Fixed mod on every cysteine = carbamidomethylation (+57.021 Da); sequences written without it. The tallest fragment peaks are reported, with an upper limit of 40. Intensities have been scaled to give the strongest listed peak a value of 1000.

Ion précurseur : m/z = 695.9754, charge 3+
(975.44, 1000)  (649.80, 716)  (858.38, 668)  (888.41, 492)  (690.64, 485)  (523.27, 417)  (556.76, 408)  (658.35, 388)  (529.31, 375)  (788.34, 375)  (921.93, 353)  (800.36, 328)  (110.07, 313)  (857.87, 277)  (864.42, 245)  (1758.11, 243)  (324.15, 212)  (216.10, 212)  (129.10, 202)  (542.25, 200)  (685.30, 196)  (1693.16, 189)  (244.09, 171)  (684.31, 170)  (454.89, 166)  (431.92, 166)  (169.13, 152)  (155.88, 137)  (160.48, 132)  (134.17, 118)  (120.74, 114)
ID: NEKDSVDWHSDDEPSLGR
Reliability: very strong, 99%
Modified residues: none
Calculated monoisotopic mass: 2084.9035 Da
Cleavages seen: 9 of 17
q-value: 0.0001
Residues the ladder does not order: N1-E2, S5-D7, P14-R18
Annotation: y9 = 975.44; y11++ = 649.80; y8 = 888.41; y10++ = 556.76; y6 = 658.35; y5 = 529.31; b7 = 788.34; y16++ = 921.93; y14++ = 800.36; imm(H) = 110.07; y15++ = 857.87; internal WH = 324.15; a2 = 216.10; b2 = 244.09

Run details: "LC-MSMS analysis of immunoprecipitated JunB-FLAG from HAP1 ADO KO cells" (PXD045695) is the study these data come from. The sample under study is from Homo sapiens. Sample conditions: strain: HAP1; material: cells; genotype: ADO knockout, transfected with JUNB-FLAG plasmid; health: chronic myelogenous leukemia derived cell line; treatment: non-targeting control siRNA; dose: 25 nM siRNA; medium: IMDM; extract: JUNB-FLAG immunoprecipitation (Flag-Trap), Arg-C digest. Run on Orbitrap Eclipse, fragmented with HCD.